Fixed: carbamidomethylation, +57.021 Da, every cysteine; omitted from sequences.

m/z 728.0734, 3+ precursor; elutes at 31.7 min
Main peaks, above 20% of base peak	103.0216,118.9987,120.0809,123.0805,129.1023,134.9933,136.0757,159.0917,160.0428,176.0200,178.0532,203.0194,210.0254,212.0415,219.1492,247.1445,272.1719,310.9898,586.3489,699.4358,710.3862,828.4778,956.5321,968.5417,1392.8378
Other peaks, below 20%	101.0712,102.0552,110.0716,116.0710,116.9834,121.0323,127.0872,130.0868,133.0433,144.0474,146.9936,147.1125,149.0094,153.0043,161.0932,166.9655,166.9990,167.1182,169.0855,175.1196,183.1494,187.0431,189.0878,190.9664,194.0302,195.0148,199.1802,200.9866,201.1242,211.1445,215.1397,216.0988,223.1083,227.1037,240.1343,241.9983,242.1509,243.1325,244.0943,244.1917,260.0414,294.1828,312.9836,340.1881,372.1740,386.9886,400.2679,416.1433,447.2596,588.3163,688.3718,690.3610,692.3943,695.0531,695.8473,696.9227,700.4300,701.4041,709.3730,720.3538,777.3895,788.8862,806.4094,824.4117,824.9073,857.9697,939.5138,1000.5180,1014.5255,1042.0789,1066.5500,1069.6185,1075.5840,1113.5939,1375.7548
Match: VFGDNEKPLLIQELWKPR 99%
Modified residues: none | Molecular formula: C102H160N26O27 | Intensity explained: 32% | Bond coverage: 12 of 17 | Protein match: Ras-associating and dilute domain-containing protein (Radil, Q69Z89) | Organism: Mus musculus | Precursor neutral mass: 2181.198 Da
Peak labels: imm. Q at 101.0712; imm. E at 102.0552; imm. F at 120.0809; imm. W at 159.0917; y1 at 175.1196; a2 at 219.1492; b2 at 247.1445; y2 at 272.1719; y3 at 400.2679; int(GDNE) at 416.1433; y4 at 586.3489; y17^3 at 695.0531; y11^2 at 696.9227; y5 at 699.4358; y6 at 828.4778; y7-NH3 at 939.5138; y7 at 956.5321; y16^2 at 968.5417; b9 at 1000.5180; y17^2 at 1042.0789; y8 at 1069.6185; b10 at 1113.5939; y11 at 1392.8378

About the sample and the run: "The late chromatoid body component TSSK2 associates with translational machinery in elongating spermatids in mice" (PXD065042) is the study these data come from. Sample from Mus musculus. Conditions of this sample: strain: C57BL/6; material: testis lysate; treatment: anti-TSSK2 immunoprecipitation; extract: co-immunoprecipitation on Protein G beads. The peptides result from digestion with trypsin. Instrument used: Q Exactive HF. Fragmentation used: HCD.